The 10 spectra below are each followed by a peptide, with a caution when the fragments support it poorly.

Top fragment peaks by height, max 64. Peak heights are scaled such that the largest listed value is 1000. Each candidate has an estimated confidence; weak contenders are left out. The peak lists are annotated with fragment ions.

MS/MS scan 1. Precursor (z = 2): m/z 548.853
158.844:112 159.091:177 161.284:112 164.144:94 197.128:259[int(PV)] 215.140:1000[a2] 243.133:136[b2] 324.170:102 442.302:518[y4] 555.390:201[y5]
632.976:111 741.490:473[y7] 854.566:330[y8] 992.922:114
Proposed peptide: ELLSVLPVVK
Probability correct: 90%
Matched intensity: 78%; Cleavages seen: 4 of 9

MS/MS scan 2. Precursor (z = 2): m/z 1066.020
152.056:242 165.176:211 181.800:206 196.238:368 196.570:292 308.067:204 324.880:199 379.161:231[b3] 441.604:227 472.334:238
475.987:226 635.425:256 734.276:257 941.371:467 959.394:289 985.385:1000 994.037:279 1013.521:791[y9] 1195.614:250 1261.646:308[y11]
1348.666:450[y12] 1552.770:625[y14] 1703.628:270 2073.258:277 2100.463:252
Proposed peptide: TYNVTGFSFTPEEIADAIR
Probability correct: 90%
Matched intensity: 29%; Cleavages seen: 5 of 18

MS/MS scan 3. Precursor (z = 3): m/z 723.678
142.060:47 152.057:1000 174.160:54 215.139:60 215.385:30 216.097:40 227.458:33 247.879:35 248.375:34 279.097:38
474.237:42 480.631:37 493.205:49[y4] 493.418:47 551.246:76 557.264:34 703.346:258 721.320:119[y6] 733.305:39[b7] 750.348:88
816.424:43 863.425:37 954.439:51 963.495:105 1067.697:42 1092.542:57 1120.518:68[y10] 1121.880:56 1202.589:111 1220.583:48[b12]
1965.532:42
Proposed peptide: TSASRDDLTTTANLVEDAC[+57.0215]K with an M+1 precursor
Probability correct: 80%

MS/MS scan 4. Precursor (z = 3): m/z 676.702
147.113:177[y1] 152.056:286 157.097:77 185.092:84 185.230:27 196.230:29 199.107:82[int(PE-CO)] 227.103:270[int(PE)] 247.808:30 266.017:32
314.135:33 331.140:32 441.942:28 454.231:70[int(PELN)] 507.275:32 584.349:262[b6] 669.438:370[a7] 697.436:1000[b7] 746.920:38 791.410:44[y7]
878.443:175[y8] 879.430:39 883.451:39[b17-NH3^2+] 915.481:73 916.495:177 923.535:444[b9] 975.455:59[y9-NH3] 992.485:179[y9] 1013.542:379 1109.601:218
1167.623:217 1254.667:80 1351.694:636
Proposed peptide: RLSVAGLPELNSSQMQAVK
Probability correct: 90%
Matched intensity: 55%; Cleavages seen: 7 of 18

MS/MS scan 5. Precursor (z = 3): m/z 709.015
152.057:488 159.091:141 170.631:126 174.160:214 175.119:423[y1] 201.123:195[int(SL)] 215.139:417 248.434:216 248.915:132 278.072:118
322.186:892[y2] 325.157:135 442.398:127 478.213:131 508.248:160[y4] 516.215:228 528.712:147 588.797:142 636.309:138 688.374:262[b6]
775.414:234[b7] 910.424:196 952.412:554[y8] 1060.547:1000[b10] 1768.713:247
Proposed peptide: GRVFEVSLGDLNNSEADFR
Probability correct: 90%
Matched intensity: 53%; Cleavages seen: 7 of 18

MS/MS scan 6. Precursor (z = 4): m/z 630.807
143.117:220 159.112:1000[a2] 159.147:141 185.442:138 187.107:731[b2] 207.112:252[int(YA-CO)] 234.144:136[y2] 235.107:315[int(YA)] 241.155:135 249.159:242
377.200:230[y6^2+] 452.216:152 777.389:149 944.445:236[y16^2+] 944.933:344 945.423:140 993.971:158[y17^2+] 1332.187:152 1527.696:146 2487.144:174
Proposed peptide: SVIYAVDDSFGLHTFDFRTDSK
Probability correct: 60%

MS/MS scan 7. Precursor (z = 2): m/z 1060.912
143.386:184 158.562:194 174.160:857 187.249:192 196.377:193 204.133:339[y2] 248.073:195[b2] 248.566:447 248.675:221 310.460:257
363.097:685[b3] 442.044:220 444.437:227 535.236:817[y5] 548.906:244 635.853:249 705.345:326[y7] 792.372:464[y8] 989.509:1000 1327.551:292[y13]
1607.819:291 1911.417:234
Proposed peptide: SC[+57.0215]DWNMDDSAFSGISEDGK
Probability correct: 90%
Matched intensity: 38%; Cleavages seen: 7 of 18

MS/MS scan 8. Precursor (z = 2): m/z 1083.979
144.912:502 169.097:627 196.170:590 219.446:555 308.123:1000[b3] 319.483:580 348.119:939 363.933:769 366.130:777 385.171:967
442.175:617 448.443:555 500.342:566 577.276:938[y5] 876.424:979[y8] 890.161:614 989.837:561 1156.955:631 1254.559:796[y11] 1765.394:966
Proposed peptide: SGYFQC[+57.0215]AVC[+57.0215]AFGIESEVDK
Probability correct: 60%

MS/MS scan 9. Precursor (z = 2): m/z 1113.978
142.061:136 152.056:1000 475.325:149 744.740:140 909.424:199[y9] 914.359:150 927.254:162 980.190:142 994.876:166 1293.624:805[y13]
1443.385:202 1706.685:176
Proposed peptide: SGLEDDDSDPSSISSSSDISAR
Probability correct: 60%

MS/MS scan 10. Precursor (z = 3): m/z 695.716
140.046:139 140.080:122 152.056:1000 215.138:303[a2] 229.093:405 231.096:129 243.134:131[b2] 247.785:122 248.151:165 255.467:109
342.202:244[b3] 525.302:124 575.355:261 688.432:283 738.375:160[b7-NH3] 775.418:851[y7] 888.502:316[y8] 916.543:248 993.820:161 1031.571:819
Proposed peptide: ELVLENGVLTEISDAEILK
Probability correct: 60%

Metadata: Derived from Caenorhabditis elegans. Proteins were cut into peptides with trypsin. Tandem mass spectra were obtained on Q Exactive. Where isotope peaks gave a fragment's charge, it was converted to its singly charged m/z.